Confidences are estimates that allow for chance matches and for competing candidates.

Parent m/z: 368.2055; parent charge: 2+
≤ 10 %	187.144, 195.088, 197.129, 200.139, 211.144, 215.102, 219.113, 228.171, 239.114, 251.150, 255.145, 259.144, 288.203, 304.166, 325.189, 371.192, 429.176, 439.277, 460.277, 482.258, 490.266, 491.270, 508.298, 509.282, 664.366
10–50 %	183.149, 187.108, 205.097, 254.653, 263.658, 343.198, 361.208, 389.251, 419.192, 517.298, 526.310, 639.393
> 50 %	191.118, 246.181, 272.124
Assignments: 246.181 y2, 361.208 y3, 460.277 y4, 517.298 y5, 664.366 y6, 219.113 b2, 228.171 y2-H2O, 343.198 y3-H2O, 191.118 a2, 187.108 int VD-CO, 205.097 int FG, 215.102 int VD, 272.124 int GVD, 304.166 int FGV, 371.192 int GVDV, 419.192 int FGVD
Top candidate: AFGVDVK
Reliability: very high
Competing matches: n/a
Molecular formula: C34H54N8O10; Precursor mass error: +0.2 ppm; Intensity explained: 72%; Bonds covered: 5 of 6; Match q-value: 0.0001; Residues the ladder does not order: V6-K7

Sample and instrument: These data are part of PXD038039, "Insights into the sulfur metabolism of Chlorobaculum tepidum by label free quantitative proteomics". The biological material was derived from Chlorobaculum tepidum TLS. The sample: material: whole cell lysate; time: 20 hours post incubation. Digest: trypsin. Fragmentation technique: HCD.